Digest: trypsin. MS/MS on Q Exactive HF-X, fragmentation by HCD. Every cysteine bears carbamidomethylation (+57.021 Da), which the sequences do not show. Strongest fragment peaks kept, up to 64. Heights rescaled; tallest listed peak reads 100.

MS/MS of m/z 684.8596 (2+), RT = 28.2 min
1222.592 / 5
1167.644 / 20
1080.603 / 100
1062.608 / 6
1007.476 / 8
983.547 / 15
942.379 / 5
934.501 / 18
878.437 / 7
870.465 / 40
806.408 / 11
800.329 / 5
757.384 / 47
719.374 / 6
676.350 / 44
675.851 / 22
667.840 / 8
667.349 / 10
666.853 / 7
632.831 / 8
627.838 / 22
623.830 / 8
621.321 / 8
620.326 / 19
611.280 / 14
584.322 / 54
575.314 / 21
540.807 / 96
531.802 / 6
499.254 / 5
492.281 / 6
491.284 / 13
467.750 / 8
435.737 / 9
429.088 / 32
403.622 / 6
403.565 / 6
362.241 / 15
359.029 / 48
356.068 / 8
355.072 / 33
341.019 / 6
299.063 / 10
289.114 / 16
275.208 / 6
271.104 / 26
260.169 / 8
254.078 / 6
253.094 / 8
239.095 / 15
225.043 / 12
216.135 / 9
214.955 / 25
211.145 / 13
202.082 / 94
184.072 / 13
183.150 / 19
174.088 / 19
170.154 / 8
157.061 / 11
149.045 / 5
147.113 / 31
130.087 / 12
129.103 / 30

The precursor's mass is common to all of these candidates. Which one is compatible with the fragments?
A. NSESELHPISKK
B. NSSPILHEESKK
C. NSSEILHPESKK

The peptide is NSSPILHEESKK (B). Matched b and y ions: 9 for A, 20 for B and 14 for C.

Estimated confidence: 0.99
Annotation: 129.103 = y1-H2O, 130.087 = y1-NH3, 147.113 = y1, 174.088 = a2, 183.150 = PI-CO internal, 184.072 = b2-H2O, 202.082 = b2, 211.145 = PI internal, 216.135 = SK internal, 271.104 = b3-H2O, 275.208 = y2, 289.114 = b3, 362.241 = y3, 435.737 = y7^2, 491.284 = y4, 492.281 = y8^2, 499.254 = b5, 531.802 = y9-H2O^2, 540.807 = y9^2, 575.314 = y10-H2O^2, 584.322 = y10^2, 620.326 = y5, 627.838 = y11^2, 675.851 = precursor-H2O^2, 676.350 = precursor-NH3^2, 719.374 = PILHEE internal, 757.384 = y6, 870.465 = y7, 878.437 = b8, 983.547 = y8, 1007.476 = b9, 1080.603 = y9, 1167.644 = y10